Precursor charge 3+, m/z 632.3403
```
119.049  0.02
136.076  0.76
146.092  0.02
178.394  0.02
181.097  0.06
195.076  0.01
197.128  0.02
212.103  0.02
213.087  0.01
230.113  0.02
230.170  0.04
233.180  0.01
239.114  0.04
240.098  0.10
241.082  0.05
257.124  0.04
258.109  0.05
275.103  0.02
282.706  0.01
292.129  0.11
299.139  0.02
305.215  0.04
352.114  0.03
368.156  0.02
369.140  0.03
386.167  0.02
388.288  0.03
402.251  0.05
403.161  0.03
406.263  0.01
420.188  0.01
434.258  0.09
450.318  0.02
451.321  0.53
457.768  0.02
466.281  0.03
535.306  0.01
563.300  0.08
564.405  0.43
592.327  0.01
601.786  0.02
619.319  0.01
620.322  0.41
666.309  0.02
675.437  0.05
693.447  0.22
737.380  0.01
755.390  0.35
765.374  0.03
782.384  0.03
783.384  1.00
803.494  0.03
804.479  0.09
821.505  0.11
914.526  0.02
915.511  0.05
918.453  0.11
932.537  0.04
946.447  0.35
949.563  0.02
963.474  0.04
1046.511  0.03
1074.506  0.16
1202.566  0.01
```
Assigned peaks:
Y immonium 136.076
int. QE-CO 230.113
int. QE-H2O 240.098
int. QQ 257.124
int. QE 258.109
y2++ 282.706
int. YQ 292.129
tag ion 305.215
int. QQE-H2O 368.156
int. QQE 386.167
y4-H2O++ 402.251
a1+ 406.263
int. YQQ 420.188
b1+ 434.258
y1+ 451.321
y5-H2O++ 466.281
a2+ 535.306
b2+ 563.300
y2+ 564.405
a3+ 592.327
b3+ 620.322
y3-H2O+ 675.437
y3+ 693.447
a4+ 755.390
b4-H2O+ 765.374
b4+ 783.384
y4-H2O+ 803.494
y4-NH3+ 804.479
y4+ 821.505
a5+ 918.453
y5-NH3+ 932.537
b5+ 946.447
y5+ 949.563
a6+ 1046.511
b6+ 1074.506
b7+ 1202.566
Suggested sequence: [TMTpro]-EEGYYQQELK[TMTpro]
Assignment confidence: confident, 99%
Formula: C73[13C]14H133N15[15N]4O27
Error: +1.1 ppm
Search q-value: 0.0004
Taxon: Saccharomyces cerevisiae
Residues whose order the peaks leave open: none

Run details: Organism: Saccharomyces cerevisiae. Conditions of this sample: strain: W303; material: cells; genotype: wild type; medium: YEPD (yeast extract, peptone, glucose); method: TMT isobaric labelling. The digest was prepared with trypsin. Fragmentation was carried out by HCD.